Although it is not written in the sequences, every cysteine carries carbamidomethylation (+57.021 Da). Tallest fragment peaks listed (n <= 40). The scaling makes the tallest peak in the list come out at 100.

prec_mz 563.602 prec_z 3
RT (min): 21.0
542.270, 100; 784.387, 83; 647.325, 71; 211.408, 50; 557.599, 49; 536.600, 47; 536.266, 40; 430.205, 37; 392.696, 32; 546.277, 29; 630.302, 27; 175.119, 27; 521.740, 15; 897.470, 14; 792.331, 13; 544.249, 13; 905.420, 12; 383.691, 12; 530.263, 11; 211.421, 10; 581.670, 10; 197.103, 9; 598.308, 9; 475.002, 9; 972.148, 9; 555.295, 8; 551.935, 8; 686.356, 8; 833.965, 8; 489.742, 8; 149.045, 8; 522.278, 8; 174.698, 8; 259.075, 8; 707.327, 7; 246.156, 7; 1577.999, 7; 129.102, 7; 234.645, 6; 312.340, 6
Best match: GRTN[Deamidated]NM[Oxidation]TLHTNWAR
Assignment confidence: 90%
Not ruled out: GRTNN[Deamidated]M[Oxidation]TLHTNWAR, 5%
The peaks do not settle the modification site.
Modifications: deamidation on N4 and oxidation on M6; Elemental formula: C69H109N25O23S; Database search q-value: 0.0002; Species: Cupriavidus necator; Measured neutral mass: 1687.784 Da; Order not shown by the fragments: G1-N4, M6-T7, N11-W12
Fragment assignments for the first candidate:
175.119	y1
246.156	y2
546.277	y4
647.325	y5
784.387	y6
392.696	y6^2
897.470	y7
630.302	y10^2
430.205	b4
544.249	b5
792.331	b7
905.420	b8
521.740	b9^2
383.691	y6-H2O^2
197.103	b2-NH3
542.270	prec-CH4SO^3
557.599	prec-H2O^3

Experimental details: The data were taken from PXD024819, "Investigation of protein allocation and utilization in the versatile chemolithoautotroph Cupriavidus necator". The sample is from Cupriavidus necator H16. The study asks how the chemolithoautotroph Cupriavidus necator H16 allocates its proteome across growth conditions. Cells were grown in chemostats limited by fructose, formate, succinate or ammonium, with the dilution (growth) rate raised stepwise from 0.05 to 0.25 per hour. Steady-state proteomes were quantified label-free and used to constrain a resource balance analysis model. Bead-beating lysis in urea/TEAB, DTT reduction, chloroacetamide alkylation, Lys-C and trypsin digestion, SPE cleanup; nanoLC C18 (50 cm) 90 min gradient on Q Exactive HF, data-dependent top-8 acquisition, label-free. Sample details: strain: H16 (DSM 428); genome: GCA_000009285.2; material: whole cells; setting: chemostat steady state; medium: minimal medium, ammonium limitation (fructose carbon source); dilution rate: 0.20 per hour. Peptides were produced with trypsin as the protease. Acquisition details: instrument Q Exactive HF, fragmentation HCD.